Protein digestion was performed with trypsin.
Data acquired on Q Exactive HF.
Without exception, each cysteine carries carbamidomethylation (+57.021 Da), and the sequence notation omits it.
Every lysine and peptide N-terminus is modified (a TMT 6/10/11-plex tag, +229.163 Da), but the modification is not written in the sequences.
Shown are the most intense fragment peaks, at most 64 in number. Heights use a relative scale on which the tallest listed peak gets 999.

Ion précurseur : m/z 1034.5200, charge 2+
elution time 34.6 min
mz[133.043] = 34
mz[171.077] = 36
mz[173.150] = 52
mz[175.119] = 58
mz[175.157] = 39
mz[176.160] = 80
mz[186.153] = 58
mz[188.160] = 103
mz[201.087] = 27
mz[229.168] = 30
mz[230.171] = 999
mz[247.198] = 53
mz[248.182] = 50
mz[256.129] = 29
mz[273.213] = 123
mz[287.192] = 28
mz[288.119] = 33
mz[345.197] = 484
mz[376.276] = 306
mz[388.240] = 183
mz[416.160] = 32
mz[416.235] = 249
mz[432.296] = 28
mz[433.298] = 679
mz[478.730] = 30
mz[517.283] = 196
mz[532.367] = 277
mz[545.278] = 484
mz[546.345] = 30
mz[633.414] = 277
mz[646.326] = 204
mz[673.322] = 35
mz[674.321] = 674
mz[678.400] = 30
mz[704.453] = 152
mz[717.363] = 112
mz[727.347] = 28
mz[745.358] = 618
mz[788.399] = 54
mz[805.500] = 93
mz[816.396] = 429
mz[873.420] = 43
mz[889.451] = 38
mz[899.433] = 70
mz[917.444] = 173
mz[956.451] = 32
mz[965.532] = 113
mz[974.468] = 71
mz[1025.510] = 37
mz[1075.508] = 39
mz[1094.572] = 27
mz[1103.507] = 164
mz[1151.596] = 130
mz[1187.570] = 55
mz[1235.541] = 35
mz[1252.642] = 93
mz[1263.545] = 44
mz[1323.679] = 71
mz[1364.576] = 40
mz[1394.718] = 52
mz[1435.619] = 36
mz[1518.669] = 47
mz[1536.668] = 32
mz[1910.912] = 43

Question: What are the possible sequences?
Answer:
1. DAEEAATGECTATVGK: 99%

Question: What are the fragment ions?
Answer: 376.276 y1, 433.298 y2, 532.367 y3, 633.414 y4, 704.453 y5, 805.500 y6, 965.532 y7, 1094.572 y8, 1151.596 y9, 1252.642 y10, 1323.679 y11, 1394.718 y12, 345.197 b1, 416.235 b2, 545.278 b3, 674.321 b4, 745.358 b5, 816.396 b6, 917.444 b7, 974.468 b8, 1103.507 b9, 1263.545 b10, 1364.576 b11, 1435.619 b12, 1536.668 b13, 727.347 b5-H2O, 899.433 b7-H2O, 956.451 b8-H2O, 1518.669 b13-H2O, 388.240 a2, 517.283 a3, 646.326 a4, 717.363 a5, 788.399 a6, 889.451 a7, 1075.508 a9, 1235.541 a10, 1025.510 precursor-H2O++, 201.087 internal-AE, 288.119 internal-TGE, 133.043 imm C(cam), 230.171 cleaved tag

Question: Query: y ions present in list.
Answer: y1, y2, y3, y4, y5, y6, y7, y8, y9, y10, y11 and y12.

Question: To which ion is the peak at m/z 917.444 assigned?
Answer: The signal at m/z 917.444 corresponds to b7, namely the first 7 residues (DAEEAAT), charge 1+.